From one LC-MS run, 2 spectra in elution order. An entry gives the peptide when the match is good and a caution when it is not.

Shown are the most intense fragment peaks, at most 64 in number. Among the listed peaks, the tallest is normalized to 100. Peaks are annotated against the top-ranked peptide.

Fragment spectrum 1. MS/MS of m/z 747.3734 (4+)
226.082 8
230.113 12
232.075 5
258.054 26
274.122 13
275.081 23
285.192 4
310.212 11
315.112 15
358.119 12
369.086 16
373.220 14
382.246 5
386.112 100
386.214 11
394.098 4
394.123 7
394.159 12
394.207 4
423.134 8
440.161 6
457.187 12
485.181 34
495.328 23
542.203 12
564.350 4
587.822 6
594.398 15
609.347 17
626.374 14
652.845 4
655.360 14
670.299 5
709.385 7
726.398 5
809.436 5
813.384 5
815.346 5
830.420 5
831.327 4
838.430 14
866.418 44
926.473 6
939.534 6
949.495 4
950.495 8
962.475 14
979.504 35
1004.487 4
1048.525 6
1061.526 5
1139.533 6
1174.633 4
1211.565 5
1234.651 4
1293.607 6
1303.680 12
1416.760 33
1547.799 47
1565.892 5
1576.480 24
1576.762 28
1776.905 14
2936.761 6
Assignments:
m/z 373.220: y3
m/z 626.374: y5
m/z 1174.633: y10
m/z 587.822: y10++
m/z 1303.680: y11
m/z 1416.760: y12
m/z 1547.799: y13
m/z 838.430: y14++
m/z 1776.905: y15
m/z 1004.487: y17++
m/z 275.081: b2
m/z 386.112: b3
m/z 485.181: b4
m/z 542.203: b5
m/z 670.299: b6
m/z 866.418: b8
m/z 979.504: b9
m/z 1139.533: b10
m/z 609.347: y5-NH3
m/z 939.534: y8-NH3
m/z 258.054: b2-NH3
m/z 369.086: b3-NH3
m/z 962.475: b9-NH3
m/z 1293.607: b12-H2O
m/z 358.119: a3
m/z 457.187: a4
m/z 226.082: internal-NQ[Ammonia-loss]
m/z 230.113: internal-TQ
m/z 232.075: internal-C[Carbamidomethyl]A
m/z 274.122: internal-IC[Carbamidomethyl]
m/z 285.192: internal-VGK
m/z 310.212: internal-PVI
m/z 382.246: internal-VGKP
First choice: C[Carbamidomethyl]NQ[Ammonia-loss]VGKPVIC[Carbamidomethyl]ATQMLESMTTKPRPTR (65%) / C[Carbamidomethyl]N[Ammonia-loss]QVGKPVIC[Carbamidomethyl]ATQMLESMTTKPRPTR (10%)

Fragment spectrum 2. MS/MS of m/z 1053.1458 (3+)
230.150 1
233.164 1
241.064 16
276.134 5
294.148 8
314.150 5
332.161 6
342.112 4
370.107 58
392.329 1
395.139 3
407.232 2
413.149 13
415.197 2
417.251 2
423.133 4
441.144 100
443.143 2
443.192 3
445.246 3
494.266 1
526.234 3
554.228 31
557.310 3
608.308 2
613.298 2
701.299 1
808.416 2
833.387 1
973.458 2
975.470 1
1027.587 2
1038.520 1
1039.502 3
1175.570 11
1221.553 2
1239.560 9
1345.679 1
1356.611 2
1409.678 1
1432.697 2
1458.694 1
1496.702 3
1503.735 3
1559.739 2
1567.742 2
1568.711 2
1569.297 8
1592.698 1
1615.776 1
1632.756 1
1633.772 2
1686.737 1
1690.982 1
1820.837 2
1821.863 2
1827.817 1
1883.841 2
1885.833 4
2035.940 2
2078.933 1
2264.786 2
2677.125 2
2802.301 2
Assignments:
m/z 294.148: y2
m/z 407.232: y3
m/z 494.266: y4
m/z 608.308: y5
m/z 973.458: y8
m/z 1239.560: y10
m/z 1409.678: y12
m/z 1496.702: y13
m/z 1567.742: y14
m/z 1827.817: y16
m/z 241.064: b2
m/z 370.107: b3
m/z 441.144: b4
m/z 554.228: b5
m/z 701.299: b6
m/z 230.150: y2-CH4SO
m/z 808.416: y7-CH4SO
m/z 1175.570: y10-CH4SO
m/z 1221.553: y10-H2O
m/z 1345.679: y12-CH4SO
m/z 1503.735: y14-CH4SO
m/z 1820.837: y17-CH4SO
m/z 423.133: b4-H2O
m/z 342.112: a3
m/z 413.149: a4
m/z 526.234: a5
m/z 276.134: internal-FQ
m/z 314.150: internal-PSF-H2O
m/z 332.161: internal-PSF
m/z 445.246: internal-PSFL
First choice: C[Pyro-carbamidomethyl]PEALFQPSFLGMEASGIHETTYNSIM[Oxidation]K (75%)

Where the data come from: Material from Schistosoma mansoni was analysed. Sample conditions: material: esophageal fragment; time: adult, 45 days after mouse infection. The proteins were cleaved with trypsin.